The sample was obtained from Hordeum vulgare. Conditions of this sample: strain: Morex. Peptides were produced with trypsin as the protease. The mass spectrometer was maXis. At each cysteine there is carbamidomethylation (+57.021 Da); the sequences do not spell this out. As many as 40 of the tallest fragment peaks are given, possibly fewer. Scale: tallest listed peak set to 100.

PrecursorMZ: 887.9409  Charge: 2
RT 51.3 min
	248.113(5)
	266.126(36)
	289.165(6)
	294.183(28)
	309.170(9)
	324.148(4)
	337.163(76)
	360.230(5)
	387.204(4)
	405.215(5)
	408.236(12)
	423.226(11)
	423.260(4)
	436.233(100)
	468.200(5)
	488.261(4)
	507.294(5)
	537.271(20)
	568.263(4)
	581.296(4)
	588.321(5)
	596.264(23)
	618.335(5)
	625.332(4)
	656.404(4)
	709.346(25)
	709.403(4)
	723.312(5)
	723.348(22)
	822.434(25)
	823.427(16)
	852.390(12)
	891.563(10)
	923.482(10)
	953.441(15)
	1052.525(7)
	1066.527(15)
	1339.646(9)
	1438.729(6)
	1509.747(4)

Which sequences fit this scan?
GAHAVCILTEWNEFK (near certain)

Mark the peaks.
248.113 [b3-H2O] | 266.126 [b3] | 294.183 [y2] | 309.170 [a4] | 337.163 [b4] | 405.215 [y3-H2O] | 408.236 [a5] | 423.226 [y3] | 436.233 [b5] | 537.271 [y4] | 596.264 [b6] | 709.346 [b7] | 723.348 [y5] | 822.434 [b8] | 852.390 [y6] | 923.482 [b9] | 953.441 [y7] | 1052.525 [b10] | 1066.527 [y8] | 1339.646 [y10] | 1509.747 [y12]

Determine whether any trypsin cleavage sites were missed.
Zero.

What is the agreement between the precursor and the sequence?
Expected m/z 887.9327; deviation +9.2 ppm.

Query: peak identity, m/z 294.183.
m/z 294.183 represents y2, namely the last 2 residues (FK), charge 1+.

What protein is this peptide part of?
UDP-glucose 6-dehydrogenase (F2EG68), residues 412 to 426; the same sequence is also encoded elsewhere (other genes: 2).